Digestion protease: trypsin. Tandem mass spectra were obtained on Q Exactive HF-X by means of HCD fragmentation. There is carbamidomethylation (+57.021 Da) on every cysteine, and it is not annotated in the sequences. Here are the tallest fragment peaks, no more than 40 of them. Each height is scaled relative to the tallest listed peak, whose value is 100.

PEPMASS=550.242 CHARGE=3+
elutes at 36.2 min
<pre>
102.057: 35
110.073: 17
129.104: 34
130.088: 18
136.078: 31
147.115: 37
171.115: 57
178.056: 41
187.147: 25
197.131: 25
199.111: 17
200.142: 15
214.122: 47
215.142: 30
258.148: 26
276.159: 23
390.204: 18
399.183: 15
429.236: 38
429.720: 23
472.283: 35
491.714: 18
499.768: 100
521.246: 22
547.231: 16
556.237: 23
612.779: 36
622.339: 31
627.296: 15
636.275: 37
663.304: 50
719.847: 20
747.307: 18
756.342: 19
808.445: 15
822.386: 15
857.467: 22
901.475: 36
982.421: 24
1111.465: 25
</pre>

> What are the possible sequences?
1. NFHLDEEQDMNEK (99%)

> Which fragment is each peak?
147.115 = y1, 276.159 = y2, 390.204 = y3, 521.246 = y4, 636.275 = y5, 399.183 = b3, 627.296 = b5, 756.342 = b6, 129.104 = y1-H2O, 130.088 = y1-NH3, 258.148 = y2-H2O, 747.307 = y6-NH3, 102.057 = imm E, 110.073 = imm H

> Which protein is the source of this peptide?
DeoR/GlpR family DNA-binding transcription regulator (CKN69_07605, A0A2R7ZZK6, Carnobacterium divergens), residues 59 to 71.